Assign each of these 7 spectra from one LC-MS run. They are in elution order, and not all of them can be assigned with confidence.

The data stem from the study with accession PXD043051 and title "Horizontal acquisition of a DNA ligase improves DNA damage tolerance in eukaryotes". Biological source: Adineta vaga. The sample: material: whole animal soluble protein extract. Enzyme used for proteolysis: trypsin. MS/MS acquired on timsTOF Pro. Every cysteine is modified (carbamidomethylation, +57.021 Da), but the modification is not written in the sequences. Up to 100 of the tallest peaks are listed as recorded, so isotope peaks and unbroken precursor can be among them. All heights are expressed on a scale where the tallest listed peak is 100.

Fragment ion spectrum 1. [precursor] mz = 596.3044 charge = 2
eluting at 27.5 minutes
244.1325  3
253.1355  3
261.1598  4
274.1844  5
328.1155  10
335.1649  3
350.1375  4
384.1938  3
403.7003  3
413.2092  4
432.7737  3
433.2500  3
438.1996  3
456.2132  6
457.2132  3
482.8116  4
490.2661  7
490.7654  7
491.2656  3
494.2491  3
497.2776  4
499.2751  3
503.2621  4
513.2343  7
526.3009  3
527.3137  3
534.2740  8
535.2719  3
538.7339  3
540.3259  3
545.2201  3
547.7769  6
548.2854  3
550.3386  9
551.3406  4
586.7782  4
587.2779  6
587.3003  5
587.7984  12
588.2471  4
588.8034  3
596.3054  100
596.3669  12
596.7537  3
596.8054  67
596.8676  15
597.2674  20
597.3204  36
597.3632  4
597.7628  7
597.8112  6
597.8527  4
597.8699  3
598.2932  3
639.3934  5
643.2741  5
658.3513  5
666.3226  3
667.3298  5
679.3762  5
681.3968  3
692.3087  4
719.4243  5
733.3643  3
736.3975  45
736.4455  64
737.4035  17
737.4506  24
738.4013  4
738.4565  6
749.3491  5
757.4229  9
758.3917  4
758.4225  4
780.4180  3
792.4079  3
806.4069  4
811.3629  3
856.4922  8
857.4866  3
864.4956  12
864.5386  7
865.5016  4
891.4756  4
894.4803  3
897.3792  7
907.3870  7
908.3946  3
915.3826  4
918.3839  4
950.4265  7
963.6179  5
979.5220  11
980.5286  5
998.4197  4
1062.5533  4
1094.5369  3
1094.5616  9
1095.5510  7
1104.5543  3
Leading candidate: PDDKGEYIVR
Certainty: 99%
Modified residues: none; Theoretical neutral mass: 1190.5932 Da; Precursor mass error: +0.9 ppm; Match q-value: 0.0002; Precursor neutral mass: 1190.594 Da
Fragment assignments: 274.1844: y2 | 328.1155: b3 | 350.1375: int(GEY) | 438.1996: b4-H2O | 456.2132: b4 | 457.2132: b4 isotope | 490.2661: y8++ | 490.7654: y8++ isotope | 491.2656: y8++ 2nd isotope | 513.2343: b5 | 547.7769: y9++ | 550.3386: y4 | 551.3406: y4 isotope | 587.3003: parent-H2O++ | 587.7984: parent-NH3++ | 596.3054: parent++ | 596.8054: parent++ isotope | 679.3762: y5 | 736.3975: y6 | 737.4035: y6 isotope | 738.4013: y6 2nd isotope | 864.4956: y7 | 865.5016: y7 isotope | 979.5220: y8 | 980.5286: y8 isotope | 1094.5369: y9

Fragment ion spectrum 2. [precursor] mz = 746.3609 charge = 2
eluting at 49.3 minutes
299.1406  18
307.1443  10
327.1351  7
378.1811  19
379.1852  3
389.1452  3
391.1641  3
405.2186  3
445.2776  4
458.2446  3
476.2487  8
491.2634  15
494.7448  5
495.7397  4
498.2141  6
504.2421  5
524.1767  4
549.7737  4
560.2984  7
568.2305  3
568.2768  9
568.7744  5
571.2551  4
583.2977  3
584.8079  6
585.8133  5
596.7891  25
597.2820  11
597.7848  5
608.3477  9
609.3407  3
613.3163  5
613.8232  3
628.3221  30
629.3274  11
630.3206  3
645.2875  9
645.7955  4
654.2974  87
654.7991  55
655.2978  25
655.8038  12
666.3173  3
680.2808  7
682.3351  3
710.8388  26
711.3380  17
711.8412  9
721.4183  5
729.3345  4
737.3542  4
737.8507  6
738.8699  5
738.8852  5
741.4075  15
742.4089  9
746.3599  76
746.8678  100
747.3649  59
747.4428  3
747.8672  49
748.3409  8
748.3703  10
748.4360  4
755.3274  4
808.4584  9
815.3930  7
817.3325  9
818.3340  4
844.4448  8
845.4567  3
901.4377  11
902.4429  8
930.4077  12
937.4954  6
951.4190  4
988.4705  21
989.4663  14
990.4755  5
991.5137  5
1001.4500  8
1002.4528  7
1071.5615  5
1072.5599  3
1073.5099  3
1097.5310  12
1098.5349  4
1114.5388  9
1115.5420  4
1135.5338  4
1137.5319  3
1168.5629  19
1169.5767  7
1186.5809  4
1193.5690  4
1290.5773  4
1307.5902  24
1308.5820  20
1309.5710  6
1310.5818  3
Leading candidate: ALN[Deamidated]GFSCLHIACK
Certainty: 99%
Modified residues: deamidation on N3; Theoretical neutral mass: 1490.7010 Da; Precursor mass error: +4.2 ppm; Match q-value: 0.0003; Precursor neutral mass: 1490.707 Da
Fragment assignments: 307.1443: y2 | 378.1811: y3 | 379.1852: y3 isotope | 476.2487: a5 | 491.2634: y4 | 494.7448: y8++ | 498.2141: int(SCLH) | 504.2421: b5 | 568.2768: y9++ | 568.7744: y9++ isotope | 596.7891: y10++ | 628.3221: y5 | 629.3274: y5 isotope | 645.2875: y11-H2O++ | 654.2974: y11++ | 654.7991: y11++ isotope | 655.2978: y11++ 2nd isotope | 655.8038: y11++ 3rd isotope | 710.8388: y12++ | 711.3380: y12++ isotope | 711.8412: y12++ 2nd isotope | 737.3542: parent-H2O++ | 737.8507: parent-NH3++ | 741.4075: y6 | 742.4089: y6 isotope | 746.3599: parent++ | 746.8678: parent++ isotope | 747.3649: parent++ 2nd isotope | 747.8672: parent++ 3rd isotope | 901.4377: y7 | 902.4429: y7 isotope | 988.4705: y8 | 989.4663: y8 isotope | 990.4755: y8 2nd isotope | 1001.4500: b9 | 1002.4528: b9 isotope | 1114.5388: b10 | 1115.5420: b10 isotope | 1135.5338: y9 | 1168.5629: b11-NH3 | 1290.5773: y11-NH3 | 1307.5902: y11

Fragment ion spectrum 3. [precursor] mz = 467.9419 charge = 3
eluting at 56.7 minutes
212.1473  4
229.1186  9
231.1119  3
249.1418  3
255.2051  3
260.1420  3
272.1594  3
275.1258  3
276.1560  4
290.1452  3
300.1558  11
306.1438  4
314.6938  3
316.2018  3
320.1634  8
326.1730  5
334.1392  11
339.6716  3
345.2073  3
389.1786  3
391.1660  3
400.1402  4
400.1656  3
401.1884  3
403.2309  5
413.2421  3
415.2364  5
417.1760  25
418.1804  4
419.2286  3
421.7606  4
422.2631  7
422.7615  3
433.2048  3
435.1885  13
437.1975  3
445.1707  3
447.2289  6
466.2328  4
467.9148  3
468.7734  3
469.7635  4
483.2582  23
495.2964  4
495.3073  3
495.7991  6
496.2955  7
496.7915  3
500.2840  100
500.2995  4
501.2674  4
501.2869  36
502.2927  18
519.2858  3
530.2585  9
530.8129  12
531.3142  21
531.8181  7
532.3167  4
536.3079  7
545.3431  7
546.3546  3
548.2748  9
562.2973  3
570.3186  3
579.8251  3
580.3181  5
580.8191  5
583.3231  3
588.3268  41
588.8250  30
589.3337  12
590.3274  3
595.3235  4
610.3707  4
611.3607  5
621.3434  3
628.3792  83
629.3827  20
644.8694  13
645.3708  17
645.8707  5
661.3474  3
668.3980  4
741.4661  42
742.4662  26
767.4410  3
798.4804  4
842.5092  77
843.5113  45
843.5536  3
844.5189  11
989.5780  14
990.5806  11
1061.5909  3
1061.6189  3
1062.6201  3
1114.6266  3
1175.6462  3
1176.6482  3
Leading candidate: unidentified
Precursor neutral mass: 1400.804 Da

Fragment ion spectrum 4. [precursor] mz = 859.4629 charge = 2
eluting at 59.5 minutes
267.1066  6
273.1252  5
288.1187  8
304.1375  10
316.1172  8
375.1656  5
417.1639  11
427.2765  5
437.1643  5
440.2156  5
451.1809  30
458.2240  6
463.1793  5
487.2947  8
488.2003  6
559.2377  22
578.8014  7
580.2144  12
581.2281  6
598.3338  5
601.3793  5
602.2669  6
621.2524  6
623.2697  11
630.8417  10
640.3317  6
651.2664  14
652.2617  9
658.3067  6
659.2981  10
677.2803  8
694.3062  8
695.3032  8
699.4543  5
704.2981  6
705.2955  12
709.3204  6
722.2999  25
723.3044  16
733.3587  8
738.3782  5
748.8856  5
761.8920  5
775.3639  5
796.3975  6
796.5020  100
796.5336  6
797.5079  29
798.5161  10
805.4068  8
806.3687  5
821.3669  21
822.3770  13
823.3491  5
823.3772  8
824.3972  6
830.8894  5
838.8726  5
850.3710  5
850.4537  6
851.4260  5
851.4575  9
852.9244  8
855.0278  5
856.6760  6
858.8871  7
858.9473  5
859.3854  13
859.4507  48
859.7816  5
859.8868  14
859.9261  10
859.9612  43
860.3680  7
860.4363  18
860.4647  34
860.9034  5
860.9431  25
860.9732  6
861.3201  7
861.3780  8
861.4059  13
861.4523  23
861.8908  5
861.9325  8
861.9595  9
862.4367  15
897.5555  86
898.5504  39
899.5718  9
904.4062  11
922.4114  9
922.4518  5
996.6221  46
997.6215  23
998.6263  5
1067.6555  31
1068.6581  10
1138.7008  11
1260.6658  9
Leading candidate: YSE[Methyl]GEAAVTPVINVVR
Certainty: 60%
Close rivals: YSEGE[Methyl]AAVTPVINVVR (25%)
Precursor neutral mass: 1716.911 Da
Fragment assignments, taking the likeliest candidate: 288.1187: int(SE[Methyl]G) | 417.1639: int(SE[Methyl]GE) | 451.1809: b4 | 487.2947: y4 | 580.2144: b5 | 623.2697: a6 | 651.2664: b6 | 694.3062: a7 | 699.4543: y6 | 704.2981: b7-H2O | 722.2999: b7 | 723.3044: b7 isotope | 796.5020: y7 | 797.5079: y7 isotope | 798.5161: y7 2nd isotope | 821.3669: b8 | 822.3770: b8 isotope | 823.3772: b8 2nd isotope | 850.4537: parent-H2O++ | 897.5555: y8 | 904.4062: b9-H2O | 922.4114: b9 | 996.6221: y9 | 997.6215: y9 isotope | 998.6263: y9 2nd isotope | 1067.6555: y10 | 1068.6581: y10 isotope | 1138.7008: y11

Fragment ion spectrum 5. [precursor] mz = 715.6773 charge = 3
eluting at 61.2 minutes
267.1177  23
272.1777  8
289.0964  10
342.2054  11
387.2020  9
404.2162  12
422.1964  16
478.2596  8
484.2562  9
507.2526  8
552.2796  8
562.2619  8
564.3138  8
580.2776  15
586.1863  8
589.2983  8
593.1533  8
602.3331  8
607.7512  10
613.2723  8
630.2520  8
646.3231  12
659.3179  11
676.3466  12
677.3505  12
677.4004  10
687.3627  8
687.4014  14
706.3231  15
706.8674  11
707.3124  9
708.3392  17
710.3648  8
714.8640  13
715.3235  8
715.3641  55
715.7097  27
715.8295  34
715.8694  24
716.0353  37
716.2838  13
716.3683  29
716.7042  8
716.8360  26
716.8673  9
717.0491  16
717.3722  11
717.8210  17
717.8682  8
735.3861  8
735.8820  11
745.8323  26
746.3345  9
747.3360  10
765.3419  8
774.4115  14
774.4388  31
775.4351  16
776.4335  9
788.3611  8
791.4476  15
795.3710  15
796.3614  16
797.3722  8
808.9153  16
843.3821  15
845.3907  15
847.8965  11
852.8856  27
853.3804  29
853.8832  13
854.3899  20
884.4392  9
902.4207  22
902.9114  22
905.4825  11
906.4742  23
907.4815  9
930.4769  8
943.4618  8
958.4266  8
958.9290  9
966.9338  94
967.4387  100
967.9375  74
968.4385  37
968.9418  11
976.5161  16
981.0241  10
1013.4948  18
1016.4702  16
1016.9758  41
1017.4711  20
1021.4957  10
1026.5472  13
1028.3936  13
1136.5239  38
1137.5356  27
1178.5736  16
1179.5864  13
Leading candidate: none found
Precursor neutral mass: 2144.010 Da

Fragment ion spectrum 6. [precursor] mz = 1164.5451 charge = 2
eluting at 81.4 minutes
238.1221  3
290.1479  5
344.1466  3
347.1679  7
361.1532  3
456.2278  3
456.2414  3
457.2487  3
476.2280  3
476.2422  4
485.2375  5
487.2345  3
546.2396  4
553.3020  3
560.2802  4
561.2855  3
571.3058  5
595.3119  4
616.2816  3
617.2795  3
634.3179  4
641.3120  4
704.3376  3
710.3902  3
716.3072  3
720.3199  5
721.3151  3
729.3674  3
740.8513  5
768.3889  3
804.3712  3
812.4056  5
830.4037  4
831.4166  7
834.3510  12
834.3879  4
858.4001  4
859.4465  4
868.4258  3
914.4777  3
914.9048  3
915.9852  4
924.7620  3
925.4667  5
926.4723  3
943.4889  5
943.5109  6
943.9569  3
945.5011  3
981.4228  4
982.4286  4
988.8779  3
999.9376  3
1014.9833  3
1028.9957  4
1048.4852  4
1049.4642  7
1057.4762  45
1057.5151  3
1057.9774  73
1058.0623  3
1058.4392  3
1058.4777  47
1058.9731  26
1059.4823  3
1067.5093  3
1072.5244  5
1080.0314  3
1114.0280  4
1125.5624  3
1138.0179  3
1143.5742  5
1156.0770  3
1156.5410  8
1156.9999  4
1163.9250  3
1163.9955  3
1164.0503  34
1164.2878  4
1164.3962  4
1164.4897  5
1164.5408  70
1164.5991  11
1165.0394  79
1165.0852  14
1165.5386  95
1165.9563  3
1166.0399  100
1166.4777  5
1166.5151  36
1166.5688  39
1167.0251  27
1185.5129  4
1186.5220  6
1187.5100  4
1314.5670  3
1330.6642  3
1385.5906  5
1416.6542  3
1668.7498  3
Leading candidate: TIPSVAQ[Deamidated]MIEAGFFNCNVGDR as its M+1 isotope
Certainty: 45%
Close rivals: TIPSVAQMIEAGFFNCNVGDR as its M+2 isotope (35%)
Precursor neutral mass: 2327.076 Da (M+1 peak)
Fragment assignments, taking the likeliest candidate: 290.1479: y2 | 347.1679: y3 | 560.2802: y5 | 561.2855: y5 isotope | 834.3510: y7 | 925.4667: b9-NH3 | 926.4723: b9-NH3 isotope | 981.4228: y8 | 982.4286: y8 isotope | 999.9376: y18-NH3++ | 1125.5624: b11-NH3 | 1164.0503: parent++ | 1185.5129: y10 | 1186.5220: y10 isotope | 1385.5906: y12

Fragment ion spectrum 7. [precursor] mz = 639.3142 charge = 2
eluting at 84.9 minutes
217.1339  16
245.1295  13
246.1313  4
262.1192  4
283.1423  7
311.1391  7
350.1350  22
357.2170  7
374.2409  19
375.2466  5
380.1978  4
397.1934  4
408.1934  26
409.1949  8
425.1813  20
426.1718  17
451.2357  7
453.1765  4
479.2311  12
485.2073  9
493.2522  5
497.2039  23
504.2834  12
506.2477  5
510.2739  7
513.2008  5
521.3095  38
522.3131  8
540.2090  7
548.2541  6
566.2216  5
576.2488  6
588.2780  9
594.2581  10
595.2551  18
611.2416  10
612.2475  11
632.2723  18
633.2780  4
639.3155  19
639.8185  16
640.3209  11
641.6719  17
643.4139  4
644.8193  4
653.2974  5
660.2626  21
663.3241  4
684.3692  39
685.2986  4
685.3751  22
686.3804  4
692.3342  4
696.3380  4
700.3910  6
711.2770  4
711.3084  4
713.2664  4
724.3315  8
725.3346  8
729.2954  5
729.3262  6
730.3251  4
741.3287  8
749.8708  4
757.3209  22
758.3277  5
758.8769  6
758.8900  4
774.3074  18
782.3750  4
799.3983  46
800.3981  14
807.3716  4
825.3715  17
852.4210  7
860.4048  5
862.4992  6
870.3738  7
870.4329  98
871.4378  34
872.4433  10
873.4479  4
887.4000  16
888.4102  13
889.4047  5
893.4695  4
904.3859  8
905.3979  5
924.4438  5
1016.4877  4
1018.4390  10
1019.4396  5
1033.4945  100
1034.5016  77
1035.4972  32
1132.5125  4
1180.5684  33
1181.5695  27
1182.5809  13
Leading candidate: PFYADYFNIK
Certainty: 99%
Modified residues: none; Theoretical neutral mass: 1276.6128 Da; Precursor mass error: +0.8 ppm; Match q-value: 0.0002; Precursor neutral mass: 1276.614 Da
Fragment assignments: 217.1339: a2 | 245.1295: b2 | 246.1313: b2 isotope | 262.1192: int(FN) | 283.1423: int(FY-CO) | 311.1391: int(FY) | 350.1350: int(YAD) | 357.2170: y3-NH3 | 374.2409: y3 | 375.2466: y3 isotope | 380.1978: a3 | 408.1934: b3 | 409.1949: b3 isotope | 425.1813: int(YFN) | 451.2357: a4 | 479.2311: b4 | 497.2039: int(FYAD) | 504.2834: y4-NH3 | 513.2008: int(YADY) | 521.3095: y4 | 522.3131: y4 isotope | 540.2090: int(DYFN) | 576.2488: b5-H2O | 594.2581: b5 | 639.3155: parent++ | 639.8185: parent++ isotope | 640.3209: parent++ 2nd isotope | 684.3692: y5 | 685.3751: y5 isotope | 686.3804: y5 2nd isotope | 729.3262: a6 | 730.3251: a6 isotope | 757.3209: b6 | 758.3277: b6 isotope | 782.3750: y6-NH3 | 799.3983: y6 | 800.3981: y6 isotope | 852.4210: y7-H2O | 870.4329: y7 | 871.4378: y7 isotope | 872.4433: y7 2nd isotope | 873.4479: y7 3rd isotope | 904.3859: b7 | 1016.4877: y8-NH3 | 1018.4390: b8 | 1019.4396: b8 isotope | 1033.4945: y8 | 1034.5016: y8 isotope | 1035.4972: y8 2nd isotope | 1180.5684: y9 | 1181.5695: y9 isotope | 1182.5809: y9 2nd isotope